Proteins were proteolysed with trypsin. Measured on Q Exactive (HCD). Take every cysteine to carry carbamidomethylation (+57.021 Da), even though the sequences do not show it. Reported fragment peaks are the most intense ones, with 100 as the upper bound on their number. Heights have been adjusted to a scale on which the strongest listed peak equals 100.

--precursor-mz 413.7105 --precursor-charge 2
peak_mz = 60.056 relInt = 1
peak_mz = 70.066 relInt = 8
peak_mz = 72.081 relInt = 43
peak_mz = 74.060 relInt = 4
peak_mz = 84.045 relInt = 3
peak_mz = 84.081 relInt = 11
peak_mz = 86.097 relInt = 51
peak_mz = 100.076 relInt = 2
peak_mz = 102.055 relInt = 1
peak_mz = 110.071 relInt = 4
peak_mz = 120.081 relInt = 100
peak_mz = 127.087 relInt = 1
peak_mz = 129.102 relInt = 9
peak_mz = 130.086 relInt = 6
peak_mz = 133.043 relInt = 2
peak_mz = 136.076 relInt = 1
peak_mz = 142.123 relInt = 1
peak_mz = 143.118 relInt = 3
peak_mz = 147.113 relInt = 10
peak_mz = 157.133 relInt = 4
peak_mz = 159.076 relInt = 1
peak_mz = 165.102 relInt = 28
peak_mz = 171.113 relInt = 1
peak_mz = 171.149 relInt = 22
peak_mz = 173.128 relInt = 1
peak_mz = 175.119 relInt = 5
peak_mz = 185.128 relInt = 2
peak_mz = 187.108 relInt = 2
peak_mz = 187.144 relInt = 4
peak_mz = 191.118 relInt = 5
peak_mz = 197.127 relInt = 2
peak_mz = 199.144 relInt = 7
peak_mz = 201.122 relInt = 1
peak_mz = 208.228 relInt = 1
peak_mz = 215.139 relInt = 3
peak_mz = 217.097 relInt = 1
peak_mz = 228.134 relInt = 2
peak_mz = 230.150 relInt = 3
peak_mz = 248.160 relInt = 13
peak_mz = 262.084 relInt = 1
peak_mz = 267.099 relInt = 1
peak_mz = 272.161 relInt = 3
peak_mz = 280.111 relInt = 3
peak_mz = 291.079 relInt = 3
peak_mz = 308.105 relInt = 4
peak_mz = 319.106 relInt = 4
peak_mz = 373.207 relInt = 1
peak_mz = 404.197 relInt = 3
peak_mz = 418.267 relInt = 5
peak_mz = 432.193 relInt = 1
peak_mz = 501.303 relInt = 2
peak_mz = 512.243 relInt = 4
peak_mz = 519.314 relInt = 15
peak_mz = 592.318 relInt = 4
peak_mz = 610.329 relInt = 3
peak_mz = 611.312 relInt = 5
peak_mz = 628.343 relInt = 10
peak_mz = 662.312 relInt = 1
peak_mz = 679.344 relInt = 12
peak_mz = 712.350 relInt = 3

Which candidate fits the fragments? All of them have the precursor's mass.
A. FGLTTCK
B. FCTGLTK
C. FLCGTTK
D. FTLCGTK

Candidate B. For the b and y ions, the match counts are 2 for A, 6 for B, 3 for C and 3 for D.

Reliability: 0.99
Fragment ions:
74.06 → T immonium
84.08 → K-NH3 immonium
86.10 → L/I immonium
120.08 → F immonium
129.10 → y(1)-H2O
130.09 → y(1)-NH3
133.04 → C(cam) immonium
143.12 → int. GL-CO
147.11 → y(1)
159.08 → int. TG
171.11 → int. GL
187.14 → int. LT-CO
197.13 → int. LT-H2O
201.12 → y(4)-NH3^2
215.14 → int. LT
230.15 → y(2)-H2O
248.16 → y(2)
262.08 → int. CT
272.16 → int. TGL
280.11 → a(2)
308.11 → b(2)
319.11 → int. CTG
373.21 → int. TGLT
418.27 → y(4)
432.19 → int. CTGL
501.30 → y(5)-H2O
519.31 → y(5)
662.31 → y(6)-NH3
679.34 → y(6)